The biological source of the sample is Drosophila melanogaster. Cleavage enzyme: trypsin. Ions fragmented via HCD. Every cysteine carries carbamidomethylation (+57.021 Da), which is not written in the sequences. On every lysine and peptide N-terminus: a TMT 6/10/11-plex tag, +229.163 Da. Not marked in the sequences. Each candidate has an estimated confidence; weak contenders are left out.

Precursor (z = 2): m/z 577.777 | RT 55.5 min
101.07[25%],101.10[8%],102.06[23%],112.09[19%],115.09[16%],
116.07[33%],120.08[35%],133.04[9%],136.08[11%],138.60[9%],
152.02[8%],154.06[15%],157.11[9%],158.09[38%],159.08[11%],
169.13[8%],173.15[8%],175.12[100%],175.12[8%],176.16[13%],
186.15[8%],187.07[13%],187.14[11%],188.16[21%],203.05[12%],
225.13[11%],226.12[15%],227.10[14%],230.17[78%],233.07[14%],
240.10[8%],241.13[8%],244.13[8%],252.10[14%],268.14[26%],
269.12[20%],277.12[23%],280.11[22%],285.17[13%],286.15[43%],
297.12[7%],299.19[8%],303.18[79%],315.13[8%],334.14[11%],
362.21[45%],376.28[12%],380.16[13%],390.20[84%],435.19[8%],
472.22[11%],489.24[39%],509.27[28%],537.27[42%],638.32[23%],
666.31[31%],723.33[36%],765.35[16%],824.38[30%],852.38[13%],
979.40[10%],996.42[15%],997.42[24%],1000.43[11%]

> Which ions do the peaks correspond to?
175.12 = y(1) +R | 303.18 = y(2) +Q | 489.24 = y(4) +GE | 765.35 = y(6) +FE | 390.20 = b(1) +C | 537.27 = b(2) +F | 666.31 = b(3) +E | 723.33 = b(4) +G | 852.38 = b(5) +E | 157.11 = y(1)-H2O | 158.09 = y(1)-NH3 | 285.17 = y(2)-H2O | 286.15 = y(2)-NH3 | 472.22 = y(4)-NH3 | 362.21 = a(1) | 509.27 = a(2) | 638.32 = a(3) | 824.38 = a(5) | 159.08 = int EG-CO | 187.07 = int EG | 277.12 = int FE | 297.12 = int GEQ-H2O | 315.13 = int GEQ | 334.14 = int FEG | 101.07 = imm Q | 102.06 = imm E | 112.09 = imm R-NH3 | 120.08 = imm F | 133.04 = imm C(cam) | 230.17 = cleaved tag

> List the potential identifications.
CFEGEQR
Chance of being right: 99%

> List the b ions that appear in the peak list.
b1, b2, b3, b4 and b5.

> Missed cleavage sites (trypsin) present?
Missed cleavages: none.

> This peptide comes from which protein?
S-formylglutathione hydrolase (CG4390-RB, C6SUZ3), residues 73 to 79; the same sequence is also encoded elsewhere (other genes: 1).